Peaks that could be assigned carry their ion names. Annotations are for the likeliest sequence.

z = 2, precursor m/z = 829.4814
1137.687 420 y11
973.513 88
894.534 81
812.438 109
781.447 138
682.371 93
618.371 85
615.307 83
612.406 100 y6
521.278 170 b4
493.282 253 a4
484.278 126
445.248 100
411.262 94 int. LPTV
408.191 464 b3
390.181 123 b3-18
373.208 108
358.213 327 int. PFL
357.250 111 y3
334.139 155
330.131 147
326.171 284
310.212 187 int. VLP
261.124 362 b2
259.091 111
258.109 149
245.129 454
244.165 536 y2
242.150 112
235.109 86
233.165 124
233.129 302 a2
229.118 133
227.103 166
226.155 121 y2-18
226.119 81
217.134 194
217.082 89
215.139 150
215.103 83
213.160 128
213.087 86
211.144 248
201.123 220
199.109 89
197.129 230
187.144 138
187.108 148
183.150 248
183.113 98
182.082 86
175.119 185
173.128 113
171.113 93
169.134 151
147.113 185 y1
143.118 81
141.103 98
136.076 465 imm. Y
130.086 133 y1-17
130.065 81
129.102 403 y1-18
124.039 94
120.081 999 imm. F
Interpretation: YPFLPTVIDGVVLPK
Match probability: 95%
Alternative assignments: none close
Chemical formula: C82H128N16O20
Monoisotopic mass: 1656.9491 Da
Share of listed intensity explained: 48%
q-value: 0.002
Neutral mass: 1656.948 Da
Cleavage: one end was not made by the enzyme

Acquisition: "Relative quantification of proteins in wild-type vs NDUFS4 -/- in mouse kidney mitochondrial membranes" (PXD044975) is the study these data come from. The sample is from Mus musculus. Kidney mitochondrial membranes (20 µg) digested with trypsin in 0.5% deoxycholate for 48 h; deoxycholate removed by ethyl acetate extraction; nano C18 reverse-phase LC, 84 min gradient; Q Exactive Plus, HCD top-10 DDA, label-free. Proteolytic enzyme: trypsin. The experiment used HCD for fragmentation.